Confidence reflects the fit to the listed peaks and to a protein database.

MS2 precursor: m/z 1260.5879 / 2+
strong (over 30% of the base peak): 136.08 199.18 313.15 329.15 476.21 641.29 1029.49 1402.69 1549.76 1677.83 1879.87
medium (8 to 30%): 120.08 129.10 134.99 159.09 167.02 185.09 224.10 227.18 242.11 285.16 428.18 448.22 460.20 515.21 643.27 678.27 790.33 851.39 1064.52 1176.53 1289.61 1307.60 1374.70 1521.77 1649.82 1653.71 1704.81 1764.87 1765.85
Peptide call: LICGWNEGRPYLFQSDPSGAYF [90%]
Monoisotopic mass: 2519.1580 Da
Precursor error: +1.3 ppm
Bond coverage: 10 of 21
From protein: Proteasome subunit alpha type-2 (PSMA2, P25787)
Protein's organism: Homo sapiens
Residues whose order the peaks leave open: C3-E7, G8-R9, P10-Y11, P17-A20, Y21-F22
Matched peaks:
imm F 120.08
imm Y 136.08
imm W 159.09
int PS 185.09
a2 199.18
int PSG-H2O 224.10
b2 227.18
int PSG 242.11
int PSGA 313.15
y2 329.15
int QSDP 428.18
int ICGW 460.20
int PSGAY 476.21
y6 641.29
b9 1029.49
b11 1289.61
a12 1374.70
b12 1402.69
a13 1521.77
b13 1549.76
a14 1649.82
b14 1677.83
y15 1704.81
b15 1764.87
b16 1879.87

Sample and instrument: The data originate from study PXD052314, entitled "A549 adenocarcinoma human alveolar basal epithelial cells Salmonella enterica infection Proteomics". Species listed for the study: Escherichia coli and Homo sapiens. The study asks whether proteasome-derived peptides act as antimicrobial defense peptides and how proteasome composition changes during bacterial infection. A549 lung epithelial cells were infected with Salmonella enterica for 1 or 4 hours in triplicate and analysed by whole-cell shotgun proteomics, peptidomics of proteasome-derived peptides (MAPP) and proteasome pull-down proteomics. The sample: strain: A549; material: cells. Take into account that no protease digestion was applied to these peptides. Mass spectrometer Orbitrap Exploris 480, fragmentation HCD.